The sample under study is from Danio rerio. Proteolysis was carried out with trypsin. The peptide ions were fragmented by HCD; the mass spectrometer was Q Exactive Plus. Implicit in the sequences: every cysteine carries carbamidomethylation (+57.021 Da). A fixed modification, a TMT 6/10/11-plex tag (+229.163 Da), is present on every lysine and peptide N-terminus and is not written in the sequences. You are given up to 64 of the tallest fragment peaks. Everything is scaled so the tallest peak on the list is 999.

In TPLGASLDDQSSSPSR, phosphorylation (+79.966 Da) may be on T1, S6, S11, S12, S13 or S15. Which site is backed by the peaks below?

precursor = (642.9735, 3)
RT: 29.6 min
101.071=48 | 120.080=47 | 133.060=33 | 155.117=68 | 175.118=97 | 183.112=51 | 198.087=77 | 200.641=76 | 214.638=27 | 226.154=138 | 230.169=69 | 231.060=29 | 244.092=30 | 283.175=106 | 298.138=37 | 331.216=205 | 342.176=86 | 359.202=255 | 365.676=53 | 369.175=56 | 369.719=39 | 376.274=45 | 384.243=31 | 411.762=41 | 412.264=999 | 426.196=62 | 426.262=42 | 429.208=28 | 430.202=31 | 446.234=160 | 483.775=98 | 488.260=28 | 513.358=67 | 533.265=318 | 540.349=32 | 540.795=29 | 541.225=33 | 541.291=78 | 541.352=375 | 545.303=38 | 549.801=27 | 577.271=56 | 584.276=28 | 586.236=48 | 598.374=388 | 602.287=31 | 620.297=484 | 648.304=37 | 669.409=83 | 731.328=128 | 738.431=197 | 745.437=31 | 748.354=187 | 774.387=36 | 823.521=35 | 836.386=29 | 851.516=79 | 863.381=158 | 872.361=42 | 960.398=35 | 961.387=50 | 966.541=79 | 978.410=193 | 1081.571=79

The position is S6, as in TPLGAS(ph)LDDQSSSPSR. When tested against b1 at 331.216, b3 at 541.352 and b4 at 598.374, the placement at S6 holds and the placement at T1 does not. It is S6, and not S11, that fits y6 at 620.297, y7 at 748.354 and y9 at 978.410. S6 fits y5 at 533.265, y6 at 620.297 and y9 at 978.410; the alternative, S12, fails to.

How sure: 0.99
Fragment matches:
* 175.118 = y1
* 359.202 = y3
* 446.234 = y4
* 533.265 = y5
* 620.297 = y6
* 748.354 = y7
* 863.381 = y8
* 978.410 = y9
* 331.216 = b1
* 541.352 = b3
* 598.374 = b4
* 669.409 = b5
* 342.176 = y3-NH3
* 429.208 = y4-NH3
* 602.287 = y6-H2O
* 731.328 = y7-NH3
* 365.676 = y7-H2O++
* 960.398 = y9-H2O
* 961.387 = y9-NH3
* 738.431 = b6-H3PO4
* 851.516 = b7-H3PO4
* 966.541 = b8-H3PO4
* 1081.571 = b9-H3PO4
* 513.358 = a3
* 231.060 = int DD
* 244.092 = int DQ
* 101.071 = immonium Q
* 230.169 = tag ion